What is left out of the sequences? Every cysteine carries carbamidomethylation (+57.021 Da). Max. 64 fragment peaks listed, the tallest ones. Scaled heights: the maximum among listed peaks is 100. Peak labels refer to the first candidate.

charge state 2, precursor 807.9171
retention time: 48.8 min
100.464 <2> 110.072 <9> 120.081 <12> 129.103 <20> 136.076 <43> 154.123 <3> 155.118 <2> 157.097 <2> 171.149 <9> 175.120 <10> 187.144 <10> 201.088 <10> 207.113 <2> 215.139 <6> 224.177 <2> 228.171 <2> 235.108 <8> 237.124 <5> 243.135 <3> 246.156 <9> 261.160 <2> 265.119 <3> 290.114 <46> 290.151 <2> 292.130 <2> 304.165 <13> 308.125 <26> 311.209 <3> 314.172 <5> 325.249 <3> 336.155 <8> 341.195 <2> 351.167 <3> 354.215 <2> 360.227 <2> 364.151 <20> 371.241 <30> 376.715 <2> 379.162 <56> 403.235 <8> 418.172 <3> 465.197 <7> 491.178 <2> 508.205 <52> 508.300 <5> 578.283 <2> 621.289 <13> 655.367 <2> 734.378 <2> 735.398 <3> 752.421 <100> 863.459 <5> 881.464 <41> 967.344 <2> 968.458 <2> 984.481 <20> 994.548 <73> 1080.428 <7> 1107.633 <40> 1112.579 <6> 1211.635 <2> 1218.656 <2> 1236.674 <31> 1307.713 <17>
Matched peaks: 110.072 [imm H]; 120.081 [imm F]; 136.076 [imm Y]; 175.120 [y1]; 201.088 [internal AE]; 207.113 [internal YA-CO]; 215.139 [internal EI-CO]; 235.108 [internal YA]; 243.135 [internal EI]; 290.114 [b2-H2O]; 308.125 [b2]; 314.172 [internal AEI]; 351.167 [a3]; 354.215 [y3-NH3]; 364.151 [internal YAE]; 371.241 [y3]; 376.715 [y6(2+)]; 379.162 [b3]; 508.205 [b4]; 508.300 [y4]; 621.289 [b5]; 655.367 [y5]; 734.378 [b6]; 735.398 [y6-NH3]; 752.421 [y6]; 863.459 [y7-H2O]; 881.464 [y7]; 994.548 [y8]; 1107.633 [y9]; 1218.656 [y10-H2O]; 1236.674 [y10]; 1307.713 [y11]
Interpretation: (carb)-TYAEILEPFHPVR
Assignment confidence: 90%
Modified residues: carbamylation on the N-terminus | Cleavages seen: 10 of 12 | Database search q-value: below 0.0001 | Source protein: NADH dehydrogenase [ubiquinone] 1 subunit C2 (Ndufc2, Q9CQ54) | Species: Mus musculus | Precursor neutral mass: 1613.820 Da

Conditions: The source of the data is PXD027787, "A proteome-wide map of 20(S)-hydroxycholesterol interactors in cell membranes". organism=Mus musculus. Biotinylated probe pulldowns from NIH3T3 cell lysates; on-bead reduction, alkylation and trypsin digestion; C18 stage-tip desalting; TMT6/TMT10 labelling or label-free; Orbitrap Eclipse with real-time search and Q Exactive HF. Experimental condition: strain: NIH3T3; material: cell lysate; extract: biotinylated 20(S)-hydroxycholesterol probe pulldown. For digestion, trypsin was used. MS2 fragmentation method: HCD.